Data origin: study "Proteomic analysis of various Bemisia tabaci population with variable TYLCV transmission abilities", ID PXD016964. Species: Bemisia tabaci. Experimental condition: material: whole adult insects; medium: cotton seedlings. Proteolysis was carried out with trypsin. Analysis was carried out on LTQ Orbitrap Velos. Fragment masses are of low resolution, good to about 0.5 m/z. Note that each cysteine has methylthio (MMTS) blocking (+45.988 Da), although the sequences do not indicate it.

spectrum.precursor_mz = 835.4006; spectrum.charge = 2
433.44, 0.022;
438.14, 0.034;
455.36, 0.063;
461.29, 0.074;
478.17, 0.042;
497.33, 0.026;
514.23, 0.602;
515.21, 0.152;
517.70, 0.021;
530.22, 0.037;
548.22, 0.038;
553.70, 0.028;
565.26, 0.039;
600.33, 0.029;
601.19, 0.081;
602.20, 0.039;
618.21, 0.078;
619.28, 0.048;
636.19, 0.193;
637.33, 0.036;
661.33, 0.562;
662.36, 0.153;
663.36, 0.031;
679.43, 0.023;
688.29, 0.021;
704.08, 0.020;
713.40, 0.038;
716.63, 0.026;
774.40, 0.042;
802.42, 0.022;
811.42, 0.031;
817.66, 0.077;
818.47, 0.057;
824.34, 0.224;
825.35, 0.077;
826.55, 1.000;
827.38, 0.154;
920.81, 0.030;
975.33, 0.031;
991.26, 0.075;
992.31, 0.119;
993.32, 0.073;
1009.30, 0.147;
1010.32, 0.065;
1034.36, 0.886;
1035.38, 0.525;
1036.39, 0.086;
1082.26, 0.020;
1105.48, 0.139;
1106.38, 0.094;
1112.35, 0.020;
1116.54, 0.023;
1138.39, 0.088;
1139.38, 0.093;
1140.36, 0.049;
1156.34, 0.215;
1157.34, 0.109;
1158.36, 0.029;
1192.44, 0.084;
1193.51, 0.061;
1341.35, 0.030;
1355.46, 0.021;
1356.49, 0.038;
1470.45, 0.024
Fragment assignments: 478.17 b4, 514.23 y4, 515.21 y4 isotope, 517.70 y8++, 548.22 b5-NH3, 565.26 b5, 618.21 b6-H2O, 636.19 b6, 637.33 b6 isotope, 661.33 y5, 662.36 y5 isotope, 824.34 y6, 825.35 y6 isotope, 826.55 precursor-H2O++, 991.26 b9-H2O, 992.31 b9-NH3, 993.32 b9-NH3 isotope, 1009.30 b9, 1010.32 b9 isotope, 1034.36 y8, 1035.38 y8 isotope, 1105.48 y9, 1106.38 y9 isotope, 1138.39 b10-H2O, 1139.38 b10-NH3, 1140.36 b10-NH3 isotope, 1156.34 b10, 1157.34 b10 isotope, 1192.44 y10, 1193.51 y10 isotope, 1355.46 y11
Peptide call: QADYSAPLYFPQNR
Conf.: almost certain
PTMs: none; Formula: C76H108N20O23; Precursor error: -1.8 ppm; Bonds covered: 7 of 13; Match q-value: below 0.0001; Precursor neutral mass: 1668.787 Da; Order not shown by the fragments: Q1-D3, P7-L8, P11-R14